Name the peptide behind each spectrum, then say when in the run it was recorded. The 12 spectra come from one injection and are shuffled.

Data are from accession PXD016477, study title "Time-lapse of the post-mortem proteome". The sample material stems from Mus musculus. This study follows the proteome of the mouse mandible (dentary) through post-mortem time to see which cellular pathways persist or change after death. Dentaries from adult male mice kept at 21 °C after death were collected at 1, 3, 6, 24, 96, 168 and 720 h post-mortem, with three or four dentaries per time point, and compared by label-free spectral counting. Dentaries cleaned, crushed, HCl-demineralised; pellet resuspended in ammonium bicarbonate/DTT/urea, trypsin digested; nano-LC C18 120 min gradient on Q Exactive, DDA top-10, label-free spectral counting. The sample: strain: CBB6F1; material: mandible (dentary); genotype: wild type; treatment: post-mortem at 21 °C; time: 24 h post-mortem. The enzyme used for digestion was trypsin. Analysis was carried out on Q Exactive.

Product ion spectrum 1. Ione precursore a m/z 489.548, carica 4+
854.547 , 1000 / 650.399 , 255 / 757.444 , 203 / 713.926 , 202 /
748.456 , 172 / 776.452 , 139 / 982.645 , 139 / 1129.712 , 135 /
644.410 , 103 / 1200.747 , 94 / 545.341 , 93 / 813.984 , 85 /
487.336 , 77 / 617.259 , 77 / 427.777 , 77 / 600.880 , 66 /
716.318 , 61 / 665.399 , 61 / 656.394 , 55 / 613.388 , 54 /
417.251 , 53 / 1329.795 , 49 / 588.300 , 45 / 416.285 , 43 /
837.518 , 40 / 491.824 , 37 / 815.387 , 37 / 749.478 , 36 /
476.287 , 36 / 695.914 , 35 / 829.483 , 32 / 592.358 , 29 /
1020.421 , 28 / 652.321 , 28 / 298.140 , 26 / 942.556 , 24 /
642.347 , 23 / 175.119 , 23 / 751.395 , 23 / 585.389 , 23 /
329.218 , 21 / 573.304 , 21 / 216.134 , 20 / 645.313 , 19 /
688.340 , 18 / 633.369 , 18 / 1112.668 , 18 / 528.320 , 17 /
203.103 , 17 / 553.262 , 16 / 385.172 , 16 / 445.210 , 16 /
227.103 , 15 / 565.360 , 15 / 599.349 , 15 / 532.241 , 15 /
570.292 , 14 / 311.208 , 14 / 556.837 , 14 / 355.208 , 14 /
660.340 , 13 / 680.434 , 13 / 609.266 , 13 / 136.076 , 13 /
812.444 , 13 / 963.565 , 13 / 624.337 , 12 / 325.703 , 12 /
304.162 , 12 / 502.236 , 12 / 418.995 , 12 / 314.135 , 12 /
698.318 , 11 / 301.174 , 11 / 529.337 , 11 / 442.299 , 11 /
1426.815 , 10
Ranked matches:
#1 ISKISPEAFKPLVKLER, 0.99
Peak identities:
y(7)+ 854.547
y(13)++ 757.444
y(12)++ 713.926
y(8)+ 982.645
y(9)+ 1129.712
y(5)+ 644.410
y(10)+ 1200.747
y(4)+ 545.341
y(14)++ 813.984
y(7)++ 427.777
y(10)++ 600.880
y(11)++ 665.399
b(12)++ 656.394
y(3)+ 417.251
y(11)+ 1329.795
y(7)-NH3+ 837.518
y(8)++ 491.824
y(12)+++ 476.287
y(10)-NH3++ 592.358
int(PEA) 298.140
y(1)+ 175.119
b(3)+ 329.218
int(PEAFK) 573.304
int(SK) 216.134
y(4)-NH3+ 528.320
int(SPEA) 385.172
int(PEAF) 445.210
int(PE) 227.103
y(9)++ 565.360
b(3)-H2O+ 311.208
int(PLVKLE) 680.434
y(2)+ 304.162
int(SPE) 314.135
b(5)+ 529.337
b(4)+ 442.299
Elution time: 74.5 minutes

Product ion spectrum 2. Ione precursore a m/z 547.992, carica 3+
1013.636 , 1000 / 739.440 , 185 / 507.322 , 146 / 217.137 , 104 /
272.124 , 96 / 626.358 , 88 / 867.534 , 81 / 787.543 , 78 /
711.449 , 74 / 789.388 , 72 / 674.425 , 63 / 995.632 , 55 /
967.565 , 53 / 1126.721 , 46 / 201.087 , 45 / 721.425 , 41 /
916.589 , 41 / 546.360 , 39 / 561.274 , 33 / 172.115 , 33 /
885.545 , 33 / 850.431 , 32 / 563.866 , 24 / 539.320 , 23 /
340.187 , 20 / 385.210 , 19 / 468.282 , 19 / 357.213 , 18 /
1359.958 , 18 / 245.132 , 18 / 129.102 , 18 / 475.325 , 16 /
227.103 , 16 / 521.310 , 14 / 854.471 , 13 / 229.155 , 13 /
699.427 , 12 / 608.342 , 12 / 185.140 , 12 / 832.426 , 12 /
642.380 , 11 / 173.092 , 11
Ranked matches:
#1 MIAEAIPELKASIKK, 0.99
Peak identities:
y(9)+ 1013.636
y(9)++ 507.322
a(2)+ 217.137
int(AEA) 272.124
y(7)+ 787.543
y(9)-H2O+ 995.632
y(10)+ 1126.721
int(AE) 201.087
y(8)+ 916.589
y(5)+ 546.360
y(10)++ 563.866
int(PELKA) 539.320
int(IPE) 340.187
int(IAEA) 385.210
int(PELK) 468.282
b(2)+ 245.132
y(1)-H2O+ 129.102
y(4)+ 475.325
int(PE) 227.103
y(13)++ 699.427
int(AE-CO) 173.092
Elution time: 70.6 minutes

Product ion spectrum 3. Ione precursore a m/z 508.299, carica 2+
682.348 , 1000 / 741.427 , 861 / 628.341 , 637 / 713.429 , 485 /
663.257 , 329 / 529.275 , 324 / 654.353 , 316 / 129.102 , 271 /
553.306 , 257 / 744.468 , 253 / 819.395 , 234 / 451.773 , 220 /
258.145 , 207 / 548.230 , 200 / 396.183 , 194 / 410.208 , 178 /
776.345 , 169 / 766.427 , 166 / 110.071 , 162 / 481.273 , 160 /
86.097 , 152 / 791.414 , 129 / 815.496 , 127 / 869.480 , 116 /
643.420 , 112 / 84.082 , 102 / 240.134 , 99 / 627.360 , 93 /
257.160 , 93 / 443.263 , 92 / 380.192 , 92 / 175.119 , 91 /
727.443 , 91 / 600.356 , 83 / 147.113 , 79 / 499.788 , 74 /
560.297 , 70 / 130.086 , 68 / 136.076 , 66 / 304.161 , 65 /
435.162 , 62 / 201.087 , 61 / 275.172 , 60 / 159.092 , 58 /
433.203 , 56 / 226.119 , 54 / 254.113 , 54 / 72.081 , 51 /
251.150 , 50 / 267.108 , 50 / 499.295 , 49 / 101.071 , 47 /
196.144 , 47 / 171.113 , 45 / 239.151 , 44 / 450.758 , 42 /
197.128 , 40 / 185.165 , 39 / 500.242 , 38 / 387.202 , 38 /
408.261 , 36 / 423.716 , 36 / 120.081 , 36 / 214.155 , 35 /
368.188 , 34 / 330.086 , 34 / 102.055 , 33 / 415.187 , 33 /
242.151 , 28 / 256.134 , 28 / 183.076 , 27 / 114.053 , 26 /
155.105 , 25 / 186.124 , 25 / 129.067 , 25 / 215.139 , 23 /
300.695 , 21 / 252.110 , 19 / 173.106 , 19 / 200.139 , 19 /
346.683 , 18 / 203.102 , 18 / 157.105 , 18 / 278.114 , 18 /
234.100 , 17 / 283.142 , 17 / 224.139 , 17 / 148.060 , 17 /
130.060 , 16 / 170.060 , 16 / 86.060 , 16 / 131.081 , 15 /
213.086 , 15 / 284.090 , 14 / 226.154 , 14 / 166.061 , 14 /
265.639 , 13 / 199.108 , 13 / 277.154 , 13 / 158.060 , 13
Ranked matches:
#1 [+42.0106]-ASATRVIQK, 0.99
Peak identities:
b(7)+ 741.427
b(6)+ 628.341
a(7)+ 713.429
b(5)+ 529.275
y(1)-H2O+ 129.102
y(6)+ 744.468
y(8)++ 451.773
y(2)-NH3+ 258.145
imm. L/I 86.097
y(7)+ 815.496
b(8)+ 869.480
y(5)+ 643.420
imm. K-NH3 84.082
y(2)-H2O+ 257.160
y(8)-NH3++ 443.263
y(6)-NH3+ 727.443
y(1)+ 147.113
p-NH3++ 499.788
y(1)-NH3+ 130.086
b(2)+ 201.087
y(2)+ 275.172
b(3)-H2O+ 254.113
imm. V 72.081
p-H2O++ 499.295
imm. Q 101.071
y(7)++ 408.261
b(5)-H2O++ 256.134
b(2)-H2O+ 183.076
b(1)+ 114.053
a(1)+ 86.060
Elution time: 45.9 minutes

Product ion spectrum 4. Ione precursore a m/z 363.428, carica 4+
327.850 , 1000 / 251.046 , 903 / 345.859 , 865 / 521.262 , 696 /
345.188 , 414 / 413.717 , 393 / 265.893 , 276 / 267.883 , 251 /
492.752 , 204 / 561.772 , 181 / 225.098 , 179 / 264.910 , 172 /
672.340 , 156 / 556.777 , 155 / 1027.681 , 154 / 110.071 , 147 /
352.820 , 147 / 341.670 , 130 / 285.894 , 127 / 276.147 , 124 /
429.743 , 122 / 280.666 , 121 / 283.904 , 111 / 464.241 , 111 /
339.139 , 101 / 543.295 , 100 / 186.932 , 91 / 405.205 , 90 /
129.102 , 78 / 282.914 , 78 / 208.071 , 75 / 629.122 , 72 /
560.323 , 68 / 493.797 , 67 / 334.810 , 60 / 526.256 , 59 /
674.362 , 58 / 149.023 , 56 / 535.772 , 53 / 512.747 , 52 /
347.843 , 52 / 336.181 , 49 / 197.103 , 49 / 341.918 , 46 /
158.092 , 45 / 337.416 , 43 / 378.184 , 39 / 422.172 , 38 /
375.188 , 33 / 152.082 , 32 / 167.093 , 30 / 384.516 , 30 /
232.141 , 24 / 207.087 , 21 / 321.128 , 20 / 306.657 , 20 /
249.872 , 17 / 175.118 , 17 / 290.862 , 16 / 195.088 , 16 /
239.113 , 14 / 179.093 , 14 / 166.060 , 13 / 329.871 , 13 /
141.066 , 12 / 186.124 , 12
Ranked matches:
#1 SHNAGGTHEATRGR, 0.99
Peak identities:
y(10)++ 521.262
y(6)++ 345.188
y(7)++ 413.717
y(9)++ 492.752
b(2)+ 225.098
y(6)-NH3+ 672.340
y(11)++ 556.777
imm. H 110.071
y(13)++++ 341.670
y(7)+++ 276.147
y(5)++ 280.666
y(8)++ 464.241
b(3)+ 339.139
y(5)-NH3+ 543.295
y(7)-NH3++ 405.205
y(5)+ 560.323
y(10)-NH3++ 512.747
y(10)+++ 347.843
y(6)-H2O++ 336.181
a(2)+ 197.103
y(13)++++ 13C 341.918
y(1)-NH3+ 158.092
y(2)+ 232.141
b(2)-H2O+ 207.087
b(3)-H2O+ 321.128
y(1)+ 175.118
Elution time: 18.5 minutes

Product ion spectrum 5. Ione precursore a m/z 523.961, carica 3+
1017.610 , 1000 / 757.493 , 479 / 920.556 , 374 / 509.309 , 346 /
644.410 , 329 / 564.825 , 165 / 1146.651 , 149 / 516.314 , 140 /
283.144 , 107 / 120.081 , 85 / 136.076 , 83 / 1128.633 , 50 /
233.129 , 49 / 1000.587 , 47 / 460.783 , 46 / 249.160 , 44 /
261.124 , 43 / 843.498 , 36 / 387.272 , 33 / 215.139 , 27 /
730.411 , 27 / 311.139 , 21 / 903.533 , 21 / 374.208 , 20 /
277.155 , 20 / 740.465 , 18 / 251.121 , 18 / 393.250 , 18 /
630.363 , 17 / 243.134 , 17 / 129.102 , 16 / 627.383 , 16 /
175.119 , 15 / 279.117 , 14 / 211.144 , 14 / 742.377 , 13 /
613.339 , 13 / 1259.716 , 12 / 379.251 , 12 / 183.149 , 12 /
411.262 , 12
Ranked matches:
#1 FYLEPYLKEVIR, 0.99
Peak identities:
y(8)+ 1017.610
y(6)+ 757.493
y(7)+ 920.556
y(8)++ 509.309
y(5)+ 644.410
y(9)-H2O++ 564.825
y(9)+ 1146.651
y(4)+ 516.314
a(2)+ 283.144
imm. F 120.081
imm. Y 136.076
y(9)-H2O+ 1128.633
int(PY-CO) 233.129
y(8)-NH3+ 1000.587
y(7)++ 460.783
int(YL-CO) 249.160
int(PY) 261.124
y(3)+ 387.272
int(LE-CO) 215.139
int(PYLKEV) 730.411
b(2)+ 311.139
y(7)-NH3+ 903.533
int(PYL) 374.208
int(YL) 277.155
y(6)-NH3+ 740.465
int(LE) 243.134
y(5)-NH3+ 627.383
y(1)+ 175.119
y(6)++ 379.251
Elution time: 98.7 minutes

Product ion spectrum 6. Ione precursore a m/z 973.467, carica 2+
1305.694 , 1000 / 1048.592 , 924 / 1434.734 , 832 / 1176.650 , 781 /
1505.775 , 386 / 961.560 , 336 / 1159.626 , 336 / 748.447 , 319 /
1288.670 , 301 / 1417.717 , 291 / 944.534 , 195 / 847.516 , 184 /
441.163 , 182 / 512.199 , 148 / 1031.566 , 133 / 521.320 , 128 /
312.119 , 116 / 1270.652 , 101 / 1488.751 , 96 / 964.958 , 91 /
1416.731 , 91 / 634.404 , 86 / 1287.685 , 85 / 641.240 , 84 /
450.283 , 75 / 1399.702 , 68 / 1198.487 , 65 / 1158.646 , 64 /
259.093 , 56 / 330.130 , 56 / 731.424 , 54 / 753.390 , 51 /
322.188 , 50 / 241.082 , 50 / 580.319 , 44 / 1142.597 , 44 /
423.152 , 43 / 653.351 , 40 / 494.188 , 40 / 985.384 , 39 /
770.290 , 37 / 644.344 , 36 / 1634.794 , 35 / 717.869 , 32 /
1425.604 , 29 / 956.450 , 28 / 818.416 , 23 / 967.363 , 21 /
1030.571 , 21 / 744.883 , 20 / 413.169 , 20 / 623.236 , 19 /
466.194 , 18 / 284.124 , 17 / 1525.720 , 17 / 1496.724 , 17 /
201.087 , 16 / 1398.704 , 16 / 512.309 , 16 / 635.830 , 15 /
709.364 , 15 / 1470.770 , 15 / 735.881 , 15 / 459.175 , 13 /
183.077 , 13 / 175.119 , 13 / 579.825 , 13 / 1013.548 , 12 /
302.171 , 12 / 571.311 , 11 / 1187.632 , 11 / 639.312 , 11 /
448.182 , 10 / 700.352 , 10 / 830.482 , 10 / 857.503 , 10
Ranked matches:
#1 [-17.0265]-QAEEAEEQSNVNLAKFR, 0.99
Peak identities:
y(11)+ 1305.694
y(9)+ 1048.592
y(12)+ 1434.734
y(10)+ 1176.650
y(13)+ 1505.775
y(8)+ 961.560
y(10)-NH3+ 1159.626
y(6)+ 748.447
y(11)-NH3+ 1288.670
y(12)-NH3+ 1417.717
y(8)-NH3+ 944.534
y(7)+ 847.516
b(4)+ 441.163
b(5)+ 512.199
y(9)-NH3+ 1031.566
y(4)+ 521.320
b(3)+ 312.119
y(13)-NH3+ 1488.751
p-NH3++ 964.958
y(12)-H2O+ 1416.731
y(5)+ 634.404
y(11)-H2O+ 1287.685
b(6)+ 641.240
y(3)+ 450.283
b(11)+ 1198.487
y(10)-H2O+ 1158.646
int(EE) 259.093
int(AEE) 330.130
y(6)-NH3+ 731.424
y(13)++ 753.390
y(2)+ 322.188
int(EE-H2O) 241.082
y(10)-NH3++ 580.319
b(4)-H2O+ 423.152
y(11)++ 653.351
b(5)-H2O+ 494.188
b(9)+ 985.384
b(7)+ 770.290
y(11)-H2O++ 644.344
y(12)++ 717.869
b(13)+ 1425.604
b(9)-H2O+ 967.363
y(9)-H2O+ 1030.571
y(13)-NH3++ 744.883
a(4)+ 413.169
b(6)-H2O+ 623.236
a(3)+ 284.124
int(AE) 201.087
y(12)-NH3++ 709.364
int(EEAE) 459.175
b(2)+ 183.077
y(1)+ 175.119
y(10)-H2O++ 579.825
y(7)-NH3+ 830.482
Elution time: 70.2 minutes

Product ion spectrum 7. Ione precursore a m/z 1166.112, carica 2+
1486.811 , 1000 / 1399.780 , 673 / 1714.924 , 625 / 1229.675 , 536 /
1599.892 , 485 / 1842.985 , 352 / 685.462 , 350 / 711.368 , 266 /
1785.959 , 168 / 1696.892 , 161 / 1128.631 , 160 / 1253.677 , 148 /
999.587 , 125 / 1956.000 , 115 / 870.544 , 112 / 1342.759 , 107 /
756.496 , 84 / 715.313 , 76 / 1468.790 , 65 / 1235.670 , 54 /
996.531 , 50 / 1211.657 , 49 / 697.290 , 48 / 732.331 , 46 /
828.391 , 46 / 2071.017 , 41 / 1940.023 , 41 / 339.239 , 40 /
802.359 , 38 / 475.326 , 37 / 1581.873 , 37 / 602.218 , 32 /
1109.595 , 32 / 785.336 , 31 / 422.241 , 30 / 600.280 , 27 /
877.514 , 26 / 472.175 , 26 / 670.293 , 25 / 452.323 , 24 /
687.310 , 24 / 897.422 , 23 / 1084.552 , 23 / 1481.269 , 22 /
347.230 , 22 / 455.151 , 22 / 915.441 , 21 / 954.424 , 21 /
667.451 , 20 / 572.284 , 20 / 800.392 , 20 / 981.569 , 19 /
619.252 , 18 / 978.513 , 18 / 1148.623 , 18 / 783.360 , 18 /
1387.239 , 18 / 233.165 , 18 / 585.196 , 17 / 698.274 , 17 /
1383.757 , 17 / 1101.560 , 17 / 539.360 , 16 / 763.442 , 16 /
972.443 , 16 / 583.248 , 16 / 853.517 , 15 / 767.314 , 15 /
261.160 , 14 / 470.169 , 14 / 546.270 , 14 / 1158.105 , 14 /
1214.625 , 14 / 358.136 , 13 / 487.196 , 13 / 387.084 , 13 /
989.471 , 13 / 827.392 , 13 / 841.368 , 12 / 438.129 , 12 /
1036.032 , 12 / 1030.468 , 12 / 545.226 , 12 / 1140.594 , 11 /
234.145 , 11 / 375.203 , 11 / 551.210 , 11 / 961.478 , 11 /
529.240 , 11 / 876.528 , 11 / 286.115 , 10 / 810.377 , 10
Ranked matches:
#1 IFNNGADLSGITEENAPLKLSK, 0.99
Peak identities:
y(14)+ 1486.811
y(13)+ 1399.780
y(16)+ 1714.924
y(11)+ 1229.675
y(15)+ 1599.892
y(18)+ 1842.985
y(6)+ 685.462
y(17)+ 1785.959
y(10)+ 1128.631
y(9)+ 999.587
y(8)+ 870.544
y(12)+ 1342.759
y(7)+ 756.496
y(14)-H2O+ 1468.790
y(11)-H2O+ 1211.657
b(7)+ 732.331
b(8)-NH3+ 828.391
int(PLK) 339.239
y(4)+ 475.326
y(15)-H2O+ 1581.873
b(6)-NH3+ 600.280
int(PLKL) 452.323
b(11)-H2O+ 1084.552
y(3)+ 347.230
y(6)-H2O+ 667.451
y(9)-H2O+ 981.569
a(2)+ 233.165
b(10)-NH3+ 972.443
y(8)-NH3+ 853.517
b(2)+ 261.160
b(5)+ 546.270
int(NGAD) 358.136
b(10)+ 989.471
y(20)++ 1036.032
y(2)+ 234.145
b(3)+ 375.203
a(10)+ 961.478
b(5)-NH3+ 529.240
int(NNG) 286.115
Elution time: 85.2 minutes

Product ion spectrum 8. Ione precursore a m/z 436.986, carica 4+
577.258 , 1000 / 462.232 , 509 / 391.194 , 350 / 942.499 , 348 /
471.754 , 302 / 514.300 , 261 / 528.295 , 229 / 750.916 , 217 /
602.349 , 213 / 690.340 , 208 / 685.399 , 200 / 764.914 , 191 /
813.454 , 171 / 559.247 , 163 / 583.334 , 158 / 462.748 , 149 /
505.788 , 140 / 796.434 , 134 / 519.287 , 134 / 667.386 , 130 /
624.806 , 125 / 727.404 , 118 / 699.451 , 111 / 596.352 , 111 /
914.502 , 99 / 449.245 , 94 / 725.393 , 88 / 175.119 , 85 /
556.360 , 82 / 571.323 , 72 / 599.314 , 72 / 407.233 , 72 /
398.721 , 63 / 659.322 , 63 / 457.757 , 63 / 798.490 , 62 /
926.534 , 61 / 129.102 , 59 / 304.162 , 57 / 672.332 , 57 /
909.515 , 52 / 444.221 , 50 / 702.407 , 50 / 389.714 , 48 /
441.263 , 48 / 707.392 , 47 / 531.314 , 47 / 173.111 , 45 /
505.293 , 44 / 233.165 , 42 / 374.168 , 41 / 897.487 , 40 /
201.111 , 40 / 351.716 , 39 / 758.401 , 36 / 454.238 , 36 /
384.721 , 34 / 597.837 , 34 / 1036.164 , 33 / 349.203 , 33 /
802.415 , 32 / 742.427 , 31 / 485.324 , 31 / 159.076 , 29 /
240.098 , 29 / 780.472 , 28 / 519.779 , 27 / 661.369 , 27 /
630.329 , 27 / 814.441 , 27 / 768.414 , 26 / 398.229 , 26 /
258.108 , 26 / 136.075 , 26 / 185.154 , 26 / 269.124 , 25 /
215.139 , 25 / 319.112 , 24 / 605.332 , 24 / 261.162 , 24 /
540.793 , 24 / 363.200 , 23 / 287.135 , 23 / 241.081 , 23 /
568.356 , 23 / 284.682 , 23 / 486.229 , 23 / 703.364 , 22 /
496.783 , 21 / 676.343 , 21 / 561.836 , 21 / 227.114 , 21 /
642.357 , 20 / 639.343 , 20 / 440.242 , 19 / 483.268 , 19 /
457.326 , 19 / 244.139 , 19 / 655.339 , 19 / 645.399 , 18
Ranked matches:
#1 SRKIAEQELLDASER, 0.99
Peak identities:
y(5)+ 577.258
y(4)+ 462.232
y(3)+ 391.194
b(8)+ 942.499
b(8)++ 471.754
b(9)++ 528.295
y(6)+ 690.340
b(6)+ 685.399
b(7)+ 813.454
y(5)-H2O+ 559.247
b(8)-H2O++ 462.748
b(7)-NH3+ 796.434
b(9)-H2O++ 519.287
b(6)-H2O+ 667.386
a(8)+ 914.502
y(1)+ 175.119
b(5)+ 556.360
b(7)++ 407.233
b(7)-NH3++ 398.721
y(2)+ 304.162
y(6)-H2O+ 672.332
y(4)-H2O+ 444.221
y(3)-NH3+ 374.168
b(4)+ 485.324
int(AS) 159.076
int(EQ-H2O) 240.098
b(9)-NH3++ 519.779
b(7)-H2O++ 398.229
int(EQ) 258.108
y(2)-NH3+ 287.135
b(2)-NH3+ 227.114
b(11)++ 642.357
a(4)+ 457.326
b(2)+ 244.139
Elution time: 53.3 minutes

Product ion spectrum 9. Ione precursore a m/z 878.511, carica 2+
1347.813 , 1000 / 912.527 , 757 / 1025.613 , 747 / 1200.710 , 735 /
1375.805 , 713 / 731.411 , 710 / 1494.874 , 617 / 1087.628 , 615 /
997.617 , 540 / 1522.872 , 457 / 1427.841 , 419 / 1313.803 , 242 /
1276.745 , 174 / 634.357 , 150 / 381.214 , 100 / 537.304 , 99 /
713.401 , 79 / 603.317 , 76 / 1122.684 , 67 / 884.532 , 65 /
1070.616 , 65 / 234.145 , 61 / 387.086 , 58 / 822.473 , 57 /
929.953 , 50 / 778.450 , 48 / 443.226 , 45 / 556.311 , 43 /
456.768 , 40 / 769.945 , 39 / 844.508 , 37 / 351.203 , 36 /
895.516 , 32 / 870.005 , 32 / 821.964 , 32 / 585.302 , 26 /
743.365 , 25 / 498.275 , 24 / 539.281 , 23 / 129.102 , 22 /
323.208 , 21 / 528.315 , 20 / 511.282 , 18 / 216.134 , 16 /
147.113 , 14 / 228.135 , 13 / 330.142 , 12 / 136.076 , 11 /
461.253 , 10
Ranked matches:
#1 LSQNLISRIPPGVFSK, 0.99
Peak identities:
a(13)+ 1347.813
b(8)+ 912.527
b(9)+ 1025.613
y(11)+ 1200.710
b(13)+ 1375.805
y(7)+ 731.411
a(14)+ 1494.874
y(10)+ 1087.628
a(9)+ 997.617
b(14)+ 1522.872
y(13)+ 1427.841
y(12)+ 1313.803
b(12)+ 1276.745
y(6)+ 634.357
y(3)+ 381.214
y(5)+ 537.304
y(7)-H2O+ 713.401
a(8)+ 884.532
y(2)+ 234.145
y(15)++ 13C 822.473
y(14)++ 778.450
b(4)+ 443.226
b(5)+ 556.311
b(8)++ 456.768
y(14)-NH3++ 769.945
int(PPGV) 351.203
p-NH3++ 870.005
y(15)++ 821.964
int(PPGVFS) 585.302
int(PPGVF) 498.275
b(5)-NH3+ 539.281
y(1)-H2O+ 129.102
a(5)+ 528.315
y(2)-H2O+ 216.134
y(1)+ 147.113
int(NL) 228.135
int(SQN) 330.142
Elution time: 85.1 minutes

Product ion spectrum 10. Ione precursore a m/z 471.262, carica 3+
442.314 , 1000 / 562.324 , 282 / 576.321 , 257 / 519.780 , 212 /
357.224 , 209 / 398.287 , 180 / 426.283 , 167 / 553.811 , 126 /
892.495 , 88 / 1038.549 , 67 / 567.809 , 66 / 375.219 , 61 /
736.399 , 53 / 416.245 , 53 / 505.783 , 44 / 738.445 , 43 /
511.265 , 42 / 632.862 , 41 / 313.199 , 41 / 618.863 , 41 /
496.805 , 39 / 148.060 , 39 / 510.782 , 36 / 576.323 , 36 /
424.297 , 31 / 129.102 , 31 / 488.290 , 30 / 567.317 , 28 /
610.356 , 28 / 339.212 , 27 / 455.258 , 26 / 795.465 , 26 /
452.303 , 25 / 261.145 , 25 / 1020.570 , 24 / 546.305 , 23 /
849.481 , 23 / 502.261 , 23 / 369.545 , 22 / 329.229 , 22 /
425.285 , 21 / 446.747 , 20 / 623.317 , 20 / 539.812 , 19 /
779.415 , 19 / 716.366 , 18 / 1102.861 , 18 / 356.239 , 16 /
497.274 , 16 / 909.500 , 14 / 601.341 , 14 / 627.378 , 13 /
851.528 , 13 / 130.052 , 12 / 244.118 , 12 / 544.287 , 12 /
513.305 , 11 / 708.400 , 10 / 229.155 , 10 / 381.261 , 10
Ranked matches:
#1 MKRPPKGNEILE, 0.99
Peak identities:
b(10)++ 576.321
b(9)++ 519.780
b(9)+ 1038.549
b(10)-NH3++ 567.809
b(3)+ 416.245
b(6)+ 738.445
b(9)-NH3++ 511.265
b(11)++ 632.862
y(1)+ 148.060
b(10)-H2O++ 567.317
b(8)++ 455.258
b(7)+ 795.465
y(2)+ 261.145
b(8)-NH3++ 446.747
int(PPKGNE) 623.317
b(8)+ 909.500
y(1)-H2O+ 130.052
Elution time: 41.3 minutes

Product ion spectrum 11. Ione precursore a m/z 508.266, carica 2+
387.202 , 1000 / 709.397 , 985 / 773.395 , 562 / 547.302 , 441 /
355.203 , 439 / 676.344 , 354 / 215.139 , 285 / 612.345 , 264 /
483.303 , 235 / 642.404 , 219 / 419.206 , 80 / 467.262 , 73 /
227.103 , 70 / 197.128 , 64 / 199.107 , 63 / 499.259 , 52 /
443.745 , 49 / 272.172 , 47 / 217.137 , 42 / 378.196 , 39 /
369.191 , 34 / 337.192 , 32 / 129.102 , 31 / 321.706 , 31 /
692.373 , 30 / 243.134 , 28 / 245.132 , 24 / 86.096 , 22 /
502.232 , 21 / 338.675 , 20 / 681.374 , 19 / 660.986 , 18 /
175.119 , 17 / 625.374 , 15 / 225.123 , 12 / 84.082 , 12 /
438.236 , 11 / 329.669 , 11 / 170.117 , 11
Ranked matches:
#1 ELPEKM[+15.9949]PR, 0.99
Peak identities:
y(6)++ 387.202
y(6)-CH4SO+ 709.397
y(6)+ 773.395
y(4)+ 547.302
y(6)-CH4SO++ 355.203
y(5)+ 676.344
a(2)+ 215.139
y(5)-CH4SO+ 612.345
y(4)-CH4SO+ 483.303
y(3)+ 419.206
int(PE) 227.103
int(PE-CO) 199.107
p-H2O++ 499.259
y(7)++ 443.745
y(2)+ 272.172
y(6)-H2O++ 378.196
b(2)+ 243.134
imm. L/I 86.096
int(PEKM[+15.9949]) 502.232
y(5)++ 338.675
y(1)+ 175.119
b(2)-H2O+ 225.123
imm. K-NH3 84.082
y(5)-H2O++ 329.669
Elution time: 31.4 minutes

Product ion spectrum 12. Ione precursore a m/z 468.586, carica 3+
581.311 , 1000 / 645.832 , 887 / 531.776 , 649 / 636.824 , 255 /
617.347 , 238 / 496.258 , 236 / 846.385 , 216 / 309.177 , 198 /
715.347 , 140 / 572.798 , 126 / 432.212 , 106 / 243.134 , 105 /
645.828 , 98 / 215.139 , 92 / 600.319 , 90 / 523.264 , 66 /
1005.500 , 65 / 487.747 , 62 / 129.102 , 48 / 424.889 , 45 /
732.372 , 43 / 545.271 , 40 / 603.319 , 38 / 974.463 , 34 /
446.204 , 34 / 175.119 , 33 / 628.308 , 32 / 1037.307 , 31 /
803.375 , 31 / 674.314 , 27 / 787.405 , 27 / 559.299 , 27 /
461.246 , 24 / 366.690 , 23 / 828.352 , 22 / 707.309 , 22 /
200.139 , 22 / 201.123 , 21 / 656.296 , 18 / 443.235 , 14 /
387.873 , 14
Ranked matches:
#1 IEVAKMDGTQRR, 0.99
Peak identities:
y(10)++ 581.311
y(11)++ 645.832
y(9)++ 531.776
y(11)-H2O++ 636.824
y(5)+ 617.347
y(8)++ 496.258
y(7)-NH3+ 846.385
y(5)++ 309.177
y(6)-NH3+ 715.347
y(10)-NH3++ 572.798
y(7)++ 432.212
b(2)+ 243.134
a(2)+ 215.139
y(5)-NH3+ 600.319
y(9)-NH3++ 523.264
y(8)-NH3++ 487.747
y(6)+ 732.372
int(AKMD) 446.204
y(1)+ 175.119
b(7)+ 787.405
y(6)++ 366.690
int(AK) 200.139
int(GTQR) 443.235
y(10)+++ 387.873
Elution time: 38.8 minutes